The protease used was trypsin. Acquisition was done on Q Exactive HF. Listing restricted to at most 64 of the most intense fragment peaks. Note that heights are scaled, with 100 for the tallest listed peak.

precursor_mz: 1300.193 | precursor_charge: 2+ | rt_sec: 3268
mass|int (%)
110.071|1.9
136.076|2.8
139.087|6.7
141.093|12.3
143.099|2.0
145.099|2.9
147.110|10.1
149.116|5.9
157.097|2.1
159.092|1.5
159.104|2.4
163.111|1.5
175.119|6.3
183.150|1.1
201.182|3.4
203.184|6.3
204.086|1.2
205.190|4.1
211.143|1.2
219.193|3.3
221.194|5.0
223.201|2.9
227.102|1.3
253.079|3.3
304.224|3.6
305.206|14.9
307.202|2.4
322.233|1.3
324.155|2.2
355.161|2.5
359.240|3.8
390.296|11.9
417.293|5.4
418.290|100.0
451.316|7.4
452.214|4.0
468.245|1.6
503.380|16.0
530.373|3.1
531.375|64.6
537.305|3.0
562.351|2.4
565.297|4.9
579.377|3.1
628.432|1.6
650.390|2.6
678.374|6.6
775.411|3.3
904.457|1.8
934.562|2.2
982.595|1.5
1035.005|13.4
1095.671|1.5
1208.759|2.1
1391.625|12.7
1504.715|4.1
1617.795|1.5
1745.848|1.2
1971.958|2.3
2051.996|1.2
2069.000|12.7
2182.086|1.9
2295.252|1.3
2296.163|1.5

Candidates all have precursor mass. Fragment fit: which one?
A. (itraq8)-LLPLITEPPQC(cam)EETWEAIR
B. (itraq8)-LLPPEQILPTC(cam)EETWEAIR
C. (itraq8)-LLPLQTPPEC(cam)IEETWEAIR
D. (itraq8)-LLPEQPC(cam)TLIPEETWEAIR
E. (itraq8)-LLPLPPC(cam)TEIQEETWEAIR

(B)
Matched fragment ions of the b and y series: 11 for A, 17 for B, 11 for C, 13 for D and 13 for E.

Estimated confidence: almost certain
Ion assignments:
175.119,y(1)
359.240,y(3)
775.411,y(6)
904.457,y(7)
1391.625,y(11)
1504.715,y(12)
1617.795,y(13)
1745.848,y(14)
1971.958,y(16)
2069.000,y(17)
1035.005,y(17)^2+
2182.086,y(18)
531.375,b(2)
628.432,b(3)
982.595,b(6)
1095.671,b(7)
1208.759,b(8)
2051.996,y(17)-NH3
503.380,a(2)
183.150,int LP-CO
211.143,int LP
227.102,int PE
324.155,int PPE
355.161,int PEQ
452.214,int PPEQ
468.245,int PEQI
565.297,int PPEQI
159.092,imm(W)